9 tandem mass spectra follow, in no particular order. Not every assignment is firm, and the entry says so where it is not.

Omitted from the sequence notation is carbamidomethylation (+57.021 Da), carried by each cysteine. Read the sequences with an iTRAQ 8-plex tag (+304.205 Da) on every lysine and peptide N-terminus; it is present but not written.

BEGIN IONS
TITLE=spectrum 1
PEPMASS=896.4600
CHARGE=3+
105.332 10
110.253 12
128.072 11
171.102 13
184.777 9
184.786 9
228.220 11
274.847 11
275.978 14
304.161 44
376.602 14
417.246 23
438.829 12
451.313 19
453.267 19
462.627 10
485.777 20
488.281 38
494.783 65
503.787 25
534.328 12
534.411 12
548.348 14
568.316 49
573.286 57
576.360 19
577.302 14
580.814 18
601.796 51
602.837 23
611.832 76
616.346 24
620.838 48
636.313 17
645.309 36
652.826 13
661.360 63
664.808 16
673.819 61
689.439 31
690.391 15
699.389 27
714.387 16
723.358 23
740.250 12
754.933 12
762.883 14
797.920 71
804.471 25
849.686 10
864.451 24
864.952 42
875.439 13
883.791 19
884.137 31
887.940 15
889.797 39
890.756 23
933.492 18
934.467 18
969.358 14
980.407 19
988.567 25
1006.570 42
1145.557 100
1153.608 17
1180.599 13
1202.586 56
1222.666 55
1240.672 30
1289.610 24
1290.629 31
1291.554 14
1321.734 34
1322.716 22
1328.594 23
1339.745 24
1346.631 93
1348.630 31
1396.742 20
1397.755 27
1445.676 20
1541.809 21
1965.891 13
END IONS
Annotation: 304.161 -> y2; 417.246 -> y3; 488.281 -> y4; 616.346 -> y5; 933.492 -> y8; 1145.557 -> y10; 573.286 -> y10 2+; 1202.586 -> y11; 601.796 -> y11 2+; 1289.610 -> y12; 645.309 -> y12 2+; 1346.631 -> y13; 673.819 -> y13 2+; 723.358 -> y14 2+; 576.360 -> b3; 689.439 -> b4; 804.471 -> b5; 1006.570 -> b7; 1240.672 -> b9; 1339.745 -> b10; 1396.742 -> b11; 636.313 -> y12-H2O 2+; 664.808 -> y13-H2O 2+; 988.567 -> b7-H2O; 1222.666 -> b9-H2O; 1321.734 -> b10-H2O; 889.797 -> precursor-H2O 3+; 1397.755 -> b11 iso1
Best match: TAVIDTTFSVGSGPDGM(ox)LQALER at M+2
Estimated confidence: secure
Explained intensity: 46%
Residues the ladder does not order: T1-V3, F8-S9, P14-D15, G16-L18, E22-R23

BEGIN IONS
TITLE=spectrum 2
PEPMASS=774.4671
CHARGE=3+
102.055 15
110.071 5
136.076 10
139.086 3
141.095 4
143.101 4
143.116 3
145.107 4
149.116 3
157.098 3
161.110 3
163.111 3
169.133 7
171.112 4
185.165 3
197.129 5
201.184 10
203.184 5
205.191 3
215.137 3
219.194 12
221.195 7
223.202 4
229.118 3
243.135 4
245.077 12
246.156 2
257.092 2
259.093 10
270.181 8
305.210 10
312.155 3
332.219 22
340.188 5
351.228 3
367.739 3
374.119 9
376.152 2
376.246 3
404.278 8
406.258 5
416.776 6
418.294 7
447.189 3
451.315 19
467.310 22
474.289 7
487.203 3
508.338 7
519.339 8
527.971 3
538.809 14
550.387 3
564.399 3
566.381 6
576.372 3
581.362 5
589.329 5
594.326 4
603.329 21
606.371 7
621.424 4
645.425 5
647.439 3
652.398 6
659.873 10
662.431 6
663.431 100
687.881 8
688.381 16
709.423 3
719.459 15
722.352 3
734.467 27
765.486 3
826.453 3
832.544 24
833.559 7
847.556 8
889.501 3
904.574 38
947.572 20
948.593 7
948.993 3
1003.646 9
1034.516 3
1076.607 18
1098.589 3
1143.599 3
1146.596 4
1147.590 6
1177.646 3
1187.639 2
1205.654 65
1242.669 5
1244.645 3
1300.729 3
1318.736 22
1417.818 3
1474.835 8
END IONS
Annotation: 451.315 -> y1; 550.387 -> y2; 663.431 -> y3; 332.219 -> y3 2+; 734.467 -> y4; 367.739 -> y4 2+; 847.556 -> y5; 904.574 -> y6; 1003.646 -> y7; 406.258 -> b1; 519.339 -> b2; 606.371 -> b3; 719.459 -> b4; 832.544 -> b5; 947.572 -> b6; 1076.607 -> b7; 1205.654 -> b8; 1318.736 -> b9; 1417.818 -> b10; 1474.835 -> b11; 645.425 -> y3-H2O; 1187.639 -> b8-H2O; 1300.729 -> b9-H2O; 143.116 -> internal GL-CO; 157.098 -> internal VG; 171.112 -> internal GL; 215.137 -> internal EL-CO; 229.118 -> internal LD; 243.135 -> internal EL; 245.077 -> internal DE; 259.093 -> internal EE; 270.181 -> internal LVG; 374.119 -> internal DEE; 487.203 -> internal LDEE; 102.055 -> imm E; 305.210 -> whole tag
Best match: TLSLLDEELVGLAP(ox)VK
Estimated confidence: favoured

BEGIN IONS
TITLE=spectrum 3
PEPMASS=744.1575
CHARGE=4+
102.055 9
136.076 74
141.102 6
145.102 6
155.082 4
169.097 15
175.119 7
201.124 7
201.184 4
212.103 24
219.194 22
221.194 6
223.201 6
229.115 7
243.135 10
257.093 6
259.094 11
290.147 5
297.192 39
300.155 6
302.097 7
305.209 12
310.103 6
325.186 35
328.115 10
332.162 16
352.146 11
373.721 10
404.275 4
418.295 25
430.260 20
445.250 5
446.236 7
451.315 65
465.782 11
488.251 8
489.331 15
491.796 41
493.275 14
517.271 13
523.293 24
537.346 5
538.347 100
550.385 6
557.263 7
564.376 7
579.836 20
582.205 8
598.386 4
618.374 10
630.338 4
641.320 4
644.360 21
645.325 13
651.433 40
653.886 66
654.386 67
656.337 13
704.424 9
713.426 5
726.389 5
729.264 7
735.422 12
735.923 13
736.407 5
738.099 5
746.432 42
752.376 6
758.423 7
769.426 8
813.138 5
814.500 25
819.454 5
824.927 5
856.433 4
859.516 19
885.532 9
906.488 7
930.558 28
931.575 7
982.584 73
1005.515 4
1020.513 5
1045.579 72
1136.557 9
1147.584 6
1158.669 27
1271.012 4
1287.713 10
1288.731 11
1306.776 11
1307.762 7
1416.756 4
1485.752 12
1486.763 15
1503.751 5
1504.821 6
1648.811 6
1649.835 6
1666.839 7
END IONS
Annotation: 451.315 -> y1; 538.347 -> y2; 651.433 -> y3; 814.500 -> y4; 885.532 -> y5; 982.584 -> y6; 491.796 -> y6 2+; 1306.776 -> y10; 653.886 -> y10 2+; 735.422 -> y11 2+; 418.295 -> b1; 489.331 -> b2; 618.374 -> b3; 746.432 -> b4; 859.516 -> b5; 930.558 -> b6; 1045.579 -> b7; 1158.669 -> b8; 1287.713 -> b9; 1416.756 -> b10; 1666.839 -> b12; 1485.752 -> b11-H2O; 1486.763 -> b11-NH3; 1648.811 -> b12-H2O; 1649.835 -> b12-NH3; 141.102 -> internal PA-CO; 155.082 -> internal PG; 169.097 -> internal PA; 201.124 -> internal LS; 212.103 -> internal PGG; 243.135 -> internal LE; 259.094 -> internal EE; 300.155 -> internal LAD; 325.186 -> internal PGGL; 332.162 -> internal PAY; 493.275 -> internal PGGLPA; 102.055 -> imm E; 136.076 -> imm Y; 305.209 -> whole tag; 654.386 -> y10 2+ iso1; 735.923 -> y11 2+ iso1
Best match: LAEQLADLEESYPGGLPAYLSK at M+1
Estimated confidence: secure
Explained intensity: 68%
Residues the ladder does not order: P13-L16

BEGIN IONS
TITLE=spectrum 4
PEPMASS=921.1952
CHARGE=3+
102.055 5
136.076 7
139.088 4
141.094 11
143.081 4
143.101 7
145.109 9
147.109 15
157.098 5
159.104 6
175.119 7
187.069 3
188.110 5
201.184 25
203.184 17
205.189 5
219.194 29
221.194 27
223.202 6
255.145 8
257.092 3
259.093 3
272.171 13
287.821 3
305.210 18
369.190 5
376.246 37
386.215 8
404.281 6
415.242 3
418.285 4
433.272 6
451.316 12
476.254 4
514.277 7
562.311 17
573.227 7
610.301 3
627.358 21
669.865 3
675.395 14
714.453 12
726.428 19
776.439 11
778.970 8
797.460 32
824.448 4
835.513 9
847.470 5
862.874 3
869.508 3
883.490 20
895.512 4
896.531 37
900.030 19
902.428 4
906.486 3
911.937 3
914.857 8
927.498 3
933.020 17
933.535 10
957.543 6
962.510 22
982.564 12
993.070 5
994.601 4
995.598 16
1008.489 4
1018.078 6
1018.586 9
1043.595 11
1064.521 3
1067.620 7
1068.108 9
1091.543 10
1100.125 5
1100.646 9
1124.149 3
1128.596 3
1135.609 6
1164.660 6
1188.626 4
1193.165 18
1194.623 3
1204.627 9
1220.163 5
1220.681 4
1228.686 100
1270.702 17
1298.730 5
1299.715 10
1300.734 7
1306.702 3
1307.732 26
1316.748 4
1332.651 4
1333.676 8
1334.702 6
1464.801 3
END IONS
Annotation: 175.119 -> y1; 272.171 -> y2; 386.215 -> y3; 514.277 -> y4; 627.358 -> y5; 726.428 -> y6; 797.460 -> y7; 896.531 -> y8; 995.598 -> y9; 714.453 -> y10 2+; 778.970 -> y11 2+; 835.513 -> y12 2+; 900.030 -> y13 2+; 957.543 -> y14 2+; 993.070 -> y15 2+; 1043.595 -> y16 2+; 1100.125 -> y17 2+; 1164.660 -> y18 2+; 1193.165 -> y19 2+; 376.246 -> b1; 433.272 -> b2; 562.311 -> b3; 675.395 -> b4; 776.439 -> b5; 847.470 -> b6; 962.510 -> b7; 1091.543 -> b8; 1204.627 -> b9; 1333.676 -> b10; 883.490 -> b11 2+; 933.020 -> b12 2+; 982.564 -> b13 2+; 1018.078 -> b14 2+; 1067.620 -> b15 2+; 1124.149 -> b16 2+; 255.145 -> y2-NH3; 369.190 -> y3-NH3; 914.857 -> precursor-H2O 3+; 187.069 -> internal GE; 102.055 -> imm E; 305.210 -> whole tag; 1018.586 -> b14 2+ iso1
Best match: AGELTADEIEKVVAVIQNPR at M+1
Estimated confidence: secure
Explained intensity: 50%
Residues the ladder does not order: none

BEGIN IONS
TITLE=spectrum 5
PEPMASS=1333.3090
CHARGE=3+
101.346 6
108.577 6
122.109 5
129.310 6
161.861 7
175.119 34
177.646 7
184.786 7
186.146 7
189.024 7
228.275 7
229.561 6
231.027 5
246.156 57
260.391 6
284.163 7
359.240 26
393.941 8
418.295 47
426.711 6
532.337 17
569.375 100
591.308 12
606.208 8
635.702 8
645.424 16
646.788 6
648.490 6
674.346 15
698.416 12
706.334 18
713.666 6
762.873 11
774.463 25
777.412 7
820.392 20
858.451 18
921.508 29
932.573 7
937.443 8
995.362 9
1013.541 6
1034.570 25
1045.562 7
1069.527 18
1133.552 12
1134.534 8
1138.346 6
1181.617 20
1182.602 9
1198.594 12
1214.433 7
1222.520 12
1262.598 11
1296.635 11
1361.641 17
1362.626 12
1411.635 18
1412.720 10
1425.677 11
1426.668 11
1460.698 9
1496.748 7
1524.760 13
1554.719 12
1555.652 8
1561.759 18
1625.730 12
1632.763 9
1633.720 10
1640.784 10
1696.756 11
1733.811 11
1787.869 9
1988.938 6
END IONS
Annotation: 175.119 -> y1; 246.156 -> y2; 359.240 -> y3; 569.375 -> y5; 698.416 -> y6; 858.451 -> y7; 1133.552 -> y9; 1262.598 -> y10; 1425.677 -> y11; 1554.719 -> y12; 1625.730 -> y13; 1696.756 -> y14; 1733.811 -> y29 2+; 418.295 -> b1; 532.337 -> b2; 645.424 -> b3; 774.463 -> b4; 1181.617 -> b7; 1296.635 -> b8; 1524.760 -> b10; 1198.594 -> y10-CH4SO; 1632.763 -> y14-CH4SO; 1426.668 -> y11 iso1
Best match: INLEM(diox)LMDDLDFSITLTAAEYEQM(ox)CEPLLAR
Estimated confidence: uncertain
Also possible: INLEMLM(diox)DDLDFSITLTAAEYEQM(ox)CEPLLAR - outside chance

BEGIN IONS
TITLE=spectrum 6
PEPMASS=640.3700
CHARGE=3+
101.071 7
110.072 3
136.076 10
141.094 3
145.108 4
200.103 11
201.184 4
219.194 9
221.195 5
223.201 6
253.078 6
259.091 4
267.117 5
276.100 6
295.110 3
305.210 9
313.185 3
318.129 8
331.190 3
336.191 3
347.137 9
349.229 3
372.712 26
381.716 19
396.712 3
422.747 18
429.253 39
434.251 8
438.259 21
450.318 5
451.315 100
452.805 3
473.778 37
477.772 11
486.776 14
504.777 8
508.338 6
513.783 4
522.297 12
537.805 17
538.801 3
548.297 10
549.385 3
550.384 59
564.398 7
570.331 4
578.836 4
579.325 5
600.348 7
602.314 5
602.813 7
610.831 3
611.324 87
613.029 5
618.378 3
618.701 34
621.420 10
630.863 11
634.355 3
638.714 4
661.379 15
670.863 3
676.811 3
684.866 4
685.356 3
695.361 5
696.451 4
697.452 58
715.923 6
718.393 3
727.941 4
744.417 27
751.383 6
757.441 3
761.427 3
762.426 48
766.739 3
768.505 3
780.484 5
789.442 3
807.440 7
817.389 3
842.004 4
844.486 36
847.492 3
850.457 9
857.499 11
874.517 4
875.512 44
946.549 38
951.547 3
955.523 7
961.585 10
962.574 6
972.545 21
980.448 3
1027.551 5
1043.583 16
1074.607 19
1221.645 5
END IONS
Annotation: 451.315 -> y1; 550.384 -> y2; 697.452 -> y3; 349.229 -> y3 2+; 844.486 -> y4; 422.747 -> y4 2+; 972.545 -> y5; 486.776 -> y5 2+; 1043.583 -> y6; 522.297 -> y6 2+; 578.836 -> y7 2+; 548.297 -> b3; 661.379 -> b4; 762.426 -> b5; 875.512 -> b6; 946.549 -> b7; 1074.607 -> b8; 1221.645 -> b9; 780.484 -> y4-CH4SO; 955.523 -> y5-NH3; 513.783 -> y6-NH3 2+; 744.417 -> b5-H2O; 857.499 -> b6-H2O; 618.701 -> precursor-CH4SO 3+; 634.355 -> precursor-NH3 3+; 200.103 -> internal AQ; 267.117 -> internal M(ox)F-CO; 276.100 -> internal QM(ox); 295.110 -> internal M(ox)F; 313.185 -> internal IAQ; 347.137 -> internal AQM(ox); 101.071 -> imm Q; 305.210 -> whole tag
Best match: GADITIAQM(ox)FVK at M+1
Estimated confidence: secure
Explained intensity: 55%
Residues the ladder does not order: G1-D3

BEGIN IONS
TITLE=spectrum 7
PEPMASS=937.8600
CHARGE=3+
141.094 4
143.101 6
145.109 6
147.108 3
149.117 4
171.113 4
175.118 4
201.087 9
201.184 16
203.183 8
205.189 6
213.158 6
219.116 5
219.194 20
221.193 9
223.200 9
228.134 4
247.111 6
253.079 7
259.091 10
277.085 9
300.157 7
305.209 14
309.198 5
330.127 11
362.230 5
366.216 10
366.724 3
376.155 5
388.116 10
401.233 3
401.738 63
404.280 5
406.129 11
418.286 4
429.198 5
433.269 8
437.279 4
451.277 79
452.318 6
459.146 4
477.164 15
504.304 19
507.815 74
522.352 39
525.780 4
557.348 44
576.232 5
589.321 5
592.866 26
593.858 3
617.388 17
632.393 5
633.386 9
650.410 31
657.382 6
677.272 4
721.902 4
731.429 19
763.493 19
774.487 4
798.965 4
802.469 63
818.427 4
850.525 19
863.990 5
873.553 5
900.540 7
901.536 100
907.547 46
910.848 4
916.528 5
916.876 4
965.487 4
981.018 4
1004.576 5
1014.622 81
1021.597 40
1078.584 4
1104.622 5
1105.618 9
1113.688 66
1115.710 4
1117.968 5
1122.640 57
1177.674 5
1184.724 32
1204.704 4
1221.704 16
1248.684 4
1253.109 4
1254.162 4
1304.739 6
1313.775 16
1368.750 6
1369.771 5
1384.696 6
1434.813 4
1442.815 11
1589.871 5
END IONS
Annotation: 522.352 -> y2; 650.410 -> y3; 763.493 -> y4; 850.525 -> y5; 907.547 -> y6; 1021.597 -> y7; 1122.640 -> y8; 1221.704 -> y9; 1368.750 -> y10; 362.230 -> b1; 433.269 -> b2; 504.304 -> b3; 617.388 -> b4; 731.429 -> b5; 802.469 -> b6; 901.536 -> b7; 1014.622 -> b8; 1113.688 -> b9; 1184.724 -> b10; 1313.775 -> b11; 1442.815 -> b12; 633.386 -> y3-NH3; 1104.622 -> y8-H2O; 1105.618 -> y8-NH3; 1304.739 -> y10-CH4SO; 171.113 -> internal AV; 201.087 -> internal AE; 213.158 -> internal VL; 219.116 -> internal M(ox)V-CO; 228.134 -> internal LN; 247.111 -> internal M(ox)V; 259.091 -> internal EE; 277.085 -> internal EM(ox); 330.127 -> internal AEE; 388.116 -> internal EEM(ox)-H2O; 406.129 -> internal EEM(ox); 429.198 -> internal VAEE; 477.164 -> internal AEEM(ox); 305.209 -> whole tag
Best match: GAALNAVLVAEEM(ox)VTNGSLQAK at M+1
Estimated confidence: secure
Explained intensity: 59%
Residues the ladder does not order: A21-K22

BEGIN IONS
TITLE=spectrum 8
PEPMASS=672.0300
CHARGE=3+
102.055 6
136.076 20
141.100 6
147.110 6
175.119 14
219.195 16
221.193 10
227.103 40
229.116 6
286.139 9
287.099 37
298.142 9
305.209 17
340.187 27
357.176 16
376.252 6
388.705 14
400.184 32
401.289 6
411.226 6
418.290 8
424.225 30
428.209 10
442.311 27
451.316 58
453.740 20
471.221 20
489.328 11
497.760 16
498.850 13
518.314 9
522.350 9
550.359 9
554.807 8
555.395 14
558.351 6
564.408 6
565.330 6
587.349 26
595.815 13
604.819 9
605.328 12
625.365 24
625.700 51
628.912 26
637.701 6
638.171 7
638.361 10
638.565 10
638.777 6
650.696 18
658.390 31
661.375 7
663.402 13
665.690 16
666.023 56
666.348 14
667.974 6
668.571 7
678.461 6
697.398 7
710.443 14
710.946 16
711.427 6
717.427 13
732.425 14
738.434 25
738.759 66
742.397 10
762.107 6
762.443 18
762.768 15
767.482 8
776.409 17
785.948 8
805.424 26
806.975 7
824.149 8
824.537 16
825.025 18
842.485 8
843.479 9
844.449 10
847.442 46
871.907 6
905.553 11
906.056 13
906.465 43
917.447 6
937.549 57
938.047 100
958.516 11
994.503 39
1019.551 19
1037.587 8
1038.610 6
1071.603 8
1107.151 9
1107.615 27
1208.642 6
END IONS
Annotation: 175.119 -> y1; 401.289 -> y3; 587.349 -> y5; 658.390 -> y6; 805.424 -> y7; 906.465 -> y8; 453.740 -> y8 2+; 1019.551 -> y9; 518.314 -> b2; 776.409 -> b4; 847.442 -> b5; 994.503 -> b6; 1107.615 -> b7; 1208.642 -> b8; 665.690 -> precursor-H2O 3+; 666.023 -> precursor-NH3 3+; 102.055 -> imm E
Best match: NVEEAFLTM(ox)AGELIR at M+1
Estimated confidence: secure
Explained intensity: 24%
Residues the ladder does not order: N1-V2, G11-E12

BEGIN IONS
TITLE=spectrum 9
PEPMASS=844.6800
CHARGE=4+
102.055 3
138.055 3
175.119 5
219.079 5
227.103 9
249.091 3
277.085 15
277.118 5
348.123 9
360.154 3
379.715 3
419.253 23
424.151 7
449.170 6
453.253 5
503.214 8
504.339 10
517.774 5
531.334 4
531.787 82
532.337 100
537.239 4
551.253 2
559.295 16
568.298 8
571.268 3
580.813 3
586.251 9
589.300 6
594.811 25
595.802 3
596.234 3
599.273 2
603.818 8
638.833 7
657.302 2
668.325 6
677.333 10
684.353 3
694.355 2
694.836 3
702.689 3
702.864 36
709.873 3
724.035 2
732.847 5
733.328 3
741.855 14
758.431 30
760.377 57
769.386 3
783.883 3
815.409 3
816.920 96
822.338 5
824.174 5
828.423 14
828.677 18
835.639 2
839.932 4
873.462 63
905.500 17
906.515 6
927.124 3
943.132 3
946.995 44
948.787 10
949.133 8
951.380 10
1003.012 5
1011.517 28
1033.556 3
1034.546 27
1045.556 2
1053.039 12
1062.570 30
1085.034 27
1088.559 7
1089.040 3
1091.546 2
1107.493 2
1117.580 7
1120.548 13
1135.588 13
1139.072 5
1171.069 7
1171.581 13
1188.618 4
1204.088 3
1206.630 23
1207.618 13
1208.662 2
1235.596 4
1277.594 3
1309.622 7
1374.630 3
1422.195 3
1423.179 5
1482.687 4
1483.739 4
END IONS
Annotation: 175.119 -> y1; 1062.570 -> y9; 531.787 -> y9 2+; 589.300 -> y10 2+; 638.833 -> y11 2+; 702.864 -> y12 2+; 760.377 -> y13 2+; 816.920 -> y14 2+; 873.462 -> y15 2+; 946.995 -> y16 2+; 1011.517 -> y17 2+; 1085.034 -> y18 2+; 1120.548 -> y19 2+; 1171.069 -> y20 2+; 1235.596 -> y21 2+; 1422.195 -> y24 2+; 419.253 -> b1; 532.337 -> b2; 758.431 -> b4; 905.500 -> b5; 1034.546 -> b6; 1135.588 -> b7; 1206.630 -> b8; 694.355 -> y12-NH3 2+; 1003.012 -> y17-NH3 2+; 1053.039 -> y18-CH4SO 2+; 1088.559 -> y19-CH4SO 2+; 1139.072 -> y20-CH4SO 2+; 1117.580 -> b7-H2O; 1188.618 -> b8-H2O; 504.339 -> a2; 828.423 -> precursor-CH4SO 4+; 839.932 -> precursor-H2O 4+; 219.079 -> internal AM(ox); 227.103 -> internal PE; 249.091 -> internal M(ox)E-CO; 277.085 -> internal M(ox)E; 277.118 -> internal EF; 348.123 -> internal AM(ox)E; 424.151 -> internal M(ox)EF; 449.170 -> internal ETAM(ox); 503.214 -> internal PEFE; 537.239 -> internal M(ox)EFI; 102.055 -> imm E; 828.677 -> precursor-CH4SO 4+ iso1
Best match: NIPEFETAM(ox)EFILDQVDPEVAATYRR at M+1
Estimated confidence: secure
Explained intensity: 76%
Residues the ladder does not order: P3-E4, P18-R25

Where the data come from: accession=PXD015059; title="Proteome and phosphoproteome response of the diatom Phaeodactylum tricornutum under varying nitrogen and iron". Species: Phaeodactylum tricornutum. Enzyme: trypsin. Analysis was carried out on LTQ Orbitrap Velos.